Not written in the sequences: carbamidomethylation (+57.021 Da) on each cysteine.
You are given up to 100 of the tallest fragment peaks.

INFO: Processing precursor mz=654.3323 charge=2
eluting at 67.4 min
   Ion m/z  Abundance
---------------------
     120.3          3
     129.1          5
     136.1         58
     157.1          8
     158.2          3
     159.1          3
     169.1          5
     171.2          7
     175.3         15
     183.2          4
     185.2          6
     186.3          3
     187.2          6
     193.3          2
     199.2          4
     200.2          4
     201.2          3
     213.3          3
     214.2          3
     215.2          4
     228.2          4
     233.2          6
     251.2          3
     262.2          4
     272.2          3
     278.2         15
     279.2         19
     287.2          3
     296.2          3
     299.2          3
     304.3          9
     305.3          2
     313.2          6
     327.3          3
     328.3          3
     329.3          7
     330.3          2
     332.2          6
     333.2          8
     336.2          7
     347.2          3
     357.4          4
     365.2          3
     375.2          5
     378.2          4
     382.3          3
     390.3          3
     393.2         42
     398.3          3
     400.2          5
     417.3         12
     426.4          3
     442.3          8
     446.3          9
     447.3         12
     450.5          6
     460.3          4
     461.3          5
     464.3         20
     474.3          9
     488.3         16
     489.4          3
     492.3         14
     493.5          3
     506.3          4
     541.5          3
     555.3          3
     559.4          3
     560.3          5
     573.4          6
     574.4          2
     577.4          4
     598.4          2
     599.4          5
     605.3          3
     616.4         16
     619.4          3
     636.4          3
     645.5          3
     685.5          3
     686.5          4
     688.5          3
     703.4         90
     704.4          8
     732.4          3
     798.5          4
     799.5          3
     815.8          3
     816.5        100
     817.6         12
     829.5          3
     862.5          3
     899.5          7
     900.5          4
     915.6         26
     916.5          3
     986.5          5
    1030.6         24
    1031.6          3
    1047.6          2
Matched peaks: y1 at 175.3; y2 at 304.3; y3 at 417.3; y4 at 488.3; y5 at 616.4; y6 at 703.4; y7 at 816.5; y8 at 915.6; y9 at 1030.6; b3 at 278.2; b4 at 393.2; b5 at 492.3; b6 at 605.3; y1-H2O at 157.1; y2-NH3 at 287.2; y5-H2O at 598.4; y5-NH3 at 599.4; y6-H2O at 685.5; y7-H2O at 798.5; b4-H2O at 375.2; b5-H2O at 474.3; b10-H2O at 986.5; a4 at 365.2; a5 at 464.3; immonium Y at 136.1; y4 iso1 at 489.4; y6 iso1 at 704.4; y7 iso1 at 817.6; y8 iso1 at 916.5; y9 iso1 at 1031.6
Putative peptide: GGYDVLSQALER
Confidence in the match: confident, 99%
Chemical formula: C56H90N16O20 | Intensity explained: 64% | Bonds covered: 9 of 11 | Order taken from the database: G1-Y3

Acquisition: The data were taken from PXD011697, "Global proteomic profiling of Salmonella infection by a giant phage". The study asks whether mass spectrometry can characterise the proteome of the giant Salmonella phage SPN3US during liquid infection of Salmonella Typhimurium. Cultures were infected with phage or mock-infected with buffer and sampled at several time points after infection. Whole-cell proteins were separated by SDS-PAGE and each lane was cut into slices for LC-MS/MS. Recorded for this sample: organism: Salmonella enterica serovar Typhimurium; material: cells; medium: M9CA medium with glucose. The enzyme used for digestion was trypsin. These spectra were measured on Orbitrap Fusion Lumos. The fragment scans are low resolution (about ±0.5 m/z).